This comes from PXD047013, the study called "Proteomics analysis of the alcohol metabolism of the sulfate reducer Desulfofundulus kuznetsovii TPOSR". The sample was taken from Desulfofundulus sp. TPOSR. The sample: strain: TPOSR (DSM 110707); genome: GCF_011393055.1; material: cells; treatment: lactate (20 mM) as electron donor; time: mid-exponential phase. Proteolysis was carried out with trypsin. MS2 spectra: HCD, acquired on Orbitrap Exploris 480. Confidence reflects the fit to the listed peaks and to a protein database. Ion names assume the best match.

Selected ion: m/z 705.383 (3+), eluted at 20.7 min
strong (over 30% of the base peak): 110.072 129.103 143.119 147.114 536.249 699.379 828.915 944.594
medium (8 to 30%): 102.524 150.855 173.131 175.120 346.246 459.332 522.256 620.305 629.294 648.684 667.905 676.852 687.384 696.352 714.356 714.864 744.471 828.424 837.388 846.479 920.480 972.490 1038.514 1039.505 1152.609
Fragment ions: Imm-H (110.072), y1-18 (129.103), a2 (143.119), y1 (147.114), y3 (346.246), y4 (459.332), b10^2 (536.249), b12-18^2 (620.305), b12^2 (629.294), y18^3 (648.684), y13^2 (667.905), b13-18^2 (676.852), precursor-18^3 (699.379), b14^2 (714.356), b14^2 iso1 (714.864), y7 (744.471), b16^2 (828.424), b8 (837.388), y16^2 (846.479), b18^2 (920.480), y9 (944.594)
Candidate sequences:
1) AVDHEVEGPHVSIGVELAKK	99%
Chemical formula: C93H152N26O30; Intensity explained: 71%; Cleavages seen: 13 of 19; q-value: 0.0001; Neutral mass: 2113.127 Da